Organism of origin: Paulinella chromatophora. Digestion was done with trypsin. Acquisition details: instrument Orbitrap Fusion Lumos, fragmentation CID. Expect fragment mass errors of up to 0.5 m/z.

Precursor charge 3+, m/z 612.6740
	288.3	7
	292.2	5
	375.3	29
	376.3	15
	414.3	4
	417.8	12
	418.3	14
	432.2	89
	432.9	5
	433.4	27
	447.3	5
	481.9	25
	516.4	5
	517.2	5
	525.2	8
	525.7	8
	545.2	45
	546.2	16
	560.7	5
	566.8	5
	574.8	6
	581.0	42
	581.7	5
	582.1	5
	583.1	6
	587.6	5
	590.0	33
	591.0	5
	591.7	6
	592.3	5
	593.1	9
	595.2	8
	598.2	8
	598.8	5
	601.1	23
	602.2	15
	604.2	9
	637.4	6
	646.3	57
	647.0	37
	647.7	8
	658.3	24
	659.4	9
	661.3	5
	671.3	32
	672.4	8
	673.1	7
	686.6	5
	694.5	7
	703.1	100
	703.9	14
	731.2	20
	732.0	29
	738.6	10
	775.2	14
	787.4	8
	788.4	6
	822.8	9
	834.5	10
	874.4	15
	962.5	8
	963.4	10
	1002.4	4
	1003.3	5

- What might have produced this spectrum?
  * (tmt)-LEQAYQSELIGSIR 99%

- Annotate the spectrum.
  288.3 (y2); 375.3 (y3); 432.2 (y4); 545.2 (y5); 658.3 (y6); 787.4 (y7); 874.4 (y8); 1002.4 (y9); 671.3 (b4); 834.5 (b5); 962.5 (b6); 481.9 (b6^2); 525.2 (b7^2); 590.0 (b8^2); 646.3 (b9^2); 703.1 (b10^2); 731.2 (b11^2); 775.2 (b12^2); 414.3 (y4-H2O); 581.0 (b8-H2O^2); 546.2 (y5 isotope); 659.4 (y6 isotope); 672.4 (b4 isotope)